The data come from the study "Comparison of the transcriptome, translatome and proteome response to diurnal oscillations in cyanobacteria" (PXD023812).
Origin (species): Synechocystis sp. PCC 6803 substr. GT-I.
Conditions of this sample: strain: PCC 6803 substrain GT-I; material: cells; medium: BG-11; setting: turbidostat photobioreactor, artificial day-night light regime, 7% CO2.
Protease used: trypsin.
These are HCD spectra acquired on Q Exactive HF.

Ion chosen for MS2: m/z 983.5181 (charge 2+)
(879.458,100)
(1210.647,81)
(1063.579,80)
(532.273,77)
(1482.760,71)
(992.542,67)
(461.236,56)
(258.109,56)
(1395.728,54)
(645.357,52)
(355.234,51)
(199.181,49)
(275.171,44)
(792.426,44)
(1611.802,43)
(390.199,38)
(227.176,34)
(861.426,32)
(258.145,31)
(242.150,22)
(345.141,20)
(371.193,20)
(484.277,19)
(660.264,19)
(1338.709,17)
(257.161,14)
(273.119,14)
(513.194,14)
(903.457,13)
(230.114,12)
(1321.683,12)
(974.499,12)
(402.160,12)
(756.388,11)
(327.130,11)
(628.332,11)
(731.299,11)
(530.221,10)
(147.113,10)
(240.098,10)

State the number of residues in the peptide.
18 residues long.

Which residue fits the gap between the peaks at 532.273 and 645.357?
Gap 113.084: leucine or isoleucine (L/I), residue mass 113.084.

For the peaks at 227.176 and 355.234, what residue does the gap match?
They sit 128.058 apart, and that matches glutamine (Q) (residue mass 128.059).

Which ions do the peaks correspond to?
{"y1": 147.113, "y2": 275.171, "y3": 390.199, "y4": 461.236, "y5": 532.273, "y6": 645.357, "y7": 792.426, "y8": 879.458, "y9": 992.542, "y10": 1063.579, "y11": 1210.647, "y12": 1338.709, "y13": 1395.728, "y14": 1482.760, "y15": 1611.802, "b2": 227.176, "b3": 355.234, "b4": 484.277, "b6": 628.332, "b7": 756.388, "b8": 903.457, "b9": 974.499, "b12": 1321.683, "y2-H2O": 257.161, "y2-NH3": 258.145, "y16-H2O^2": 861.426, "a2": 199.181, "internal-QE-CO": 230.114, "internal-QE-H2O": 240.098, "internal-LQ": 242.150, "internal-QE": 258.109, "internal-SGQ": 273.119, "internal-QES-H2O": 327.130, "internal-QES": 345.141, "internal-LQE": 371.193, "internal-QESG": 402.160}

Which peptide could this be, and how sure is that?
LLQESGQFALSFLAADQK
Estimated probability: 99%

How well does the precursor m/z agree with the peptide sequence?
Calculated m/z 983.5176 implies an error of +0.5 ppm.

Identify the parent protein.
Slr0001 protein (slr0001, Q55660), residues 60 to 77.

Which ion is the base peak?
That's y8 at m/z 879.458, in other words the last 8 residues (SFLAADQK), charge 1+.

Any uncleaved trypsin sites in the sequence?
Missed sites: 0.